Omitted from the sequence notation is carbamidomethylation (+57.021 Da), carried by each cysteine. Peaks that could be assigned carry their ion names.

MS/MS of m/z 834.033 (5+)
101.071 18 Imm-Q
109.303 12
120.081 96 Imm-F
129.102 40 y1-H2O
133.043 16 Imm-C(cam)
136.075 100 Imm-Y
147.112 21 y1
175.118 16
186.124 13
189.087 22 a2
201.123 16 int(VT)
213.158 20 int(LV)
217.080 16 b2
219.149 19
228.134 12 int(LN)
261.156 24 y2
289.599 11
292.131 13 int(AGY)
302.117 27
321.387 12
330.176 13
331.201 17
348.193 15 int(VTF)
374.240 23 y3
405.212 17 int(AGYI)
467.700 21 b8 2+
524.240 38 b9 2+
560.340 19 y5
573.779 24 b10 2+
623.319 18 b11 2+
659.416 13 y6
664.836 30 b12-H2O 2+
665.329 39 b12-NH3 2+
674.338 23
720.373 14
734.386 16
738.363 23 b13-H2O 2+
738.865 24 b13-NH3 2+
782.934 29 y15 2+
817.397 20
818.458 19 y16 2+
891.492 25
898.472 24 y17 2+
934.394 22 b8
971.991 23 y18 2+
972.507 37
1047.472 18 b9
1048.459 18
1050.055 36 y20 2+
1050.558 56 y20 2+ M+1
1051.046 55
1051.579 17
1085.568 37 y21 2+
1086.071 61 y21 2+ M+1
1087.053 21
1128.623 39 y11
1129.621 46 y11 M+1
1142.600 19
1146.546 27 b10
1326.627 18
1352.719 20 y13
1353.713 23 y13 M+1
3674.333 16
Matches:
* SECTKAEQLVVTFVAGYIAGVFCAIVSHPADSVVSVLNK (90%)
Calculated mass: 4165.1228 Da
Cleavages seen: 18 of 38
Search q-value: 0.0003
Organism: Mus musculus
Observed mass: 4165.129 Da
Order taken from the database: S1-E2, C3-Q8, T12-I18, G20-V21, I25-V26, S27-H28, P29-V33, S35-V36

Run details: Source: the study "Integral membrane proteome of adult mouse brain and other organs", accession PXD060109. Biological source: Mus musculus. Sample conditions: genotype: wild type; material: kidney; extract: integral membrane fraction (carbonate-extracted); time: adult. Digestion was done with trypsin.